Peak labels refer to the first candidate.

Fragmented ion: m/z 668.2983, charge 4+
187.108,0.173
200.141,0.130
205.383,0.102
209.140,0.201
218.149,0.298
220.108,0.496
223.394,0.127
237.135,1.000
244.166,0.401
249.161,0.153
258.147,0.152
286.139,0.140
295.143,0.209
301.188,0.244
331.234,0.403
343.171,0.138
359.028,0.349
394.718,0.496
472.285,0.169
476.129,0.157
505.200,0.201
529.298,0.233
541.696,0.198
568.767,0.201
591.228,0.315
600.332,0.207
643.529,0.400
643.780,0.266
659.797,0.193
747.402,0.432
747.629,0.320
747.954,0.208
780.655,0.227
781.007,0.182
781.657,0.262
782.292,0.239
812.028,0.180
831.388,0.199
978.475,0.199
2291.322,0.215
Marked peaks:
ion	m/z
y2 +AK	218.149
y3 +L	331.234
y7^2+	394.718
y15^2+	831.388
y20^3+	812.028
y21^4+ +H	643.529
b2 +VH	237.135
b7^2+	505.200
b9^2+ +GD	591.228
b19^3+	780.655
y2-H2O	200.141
a2	209.140
int GDL	286.139
int DRA	343.171
y21^4+ isotope	643.780
Top hit: VHK[Carboxymethyl]EC[Carbamidomethyl]C[Carbamidomethyl]HGDLLEC[Carbamidomethyl]ADDRADLAK, 0.40; alternatively another sequence or form, 0.60
Measured neutral mass: 2669.164 Da

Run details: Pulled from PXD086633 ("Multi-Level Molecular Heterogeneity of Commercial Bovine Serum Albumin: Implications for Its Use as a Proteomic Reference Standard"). Organism(s): Bos taurus. Sample conditions: material: commercial serum albumin preparation; commercial source: Amersham/GE Healthcare; extract: reduced, carbamidomethylated, trypsin digest. Protease for the digest: trypsin. The instrument in this experiment was Q Exactive; ions were fragmented by HCD.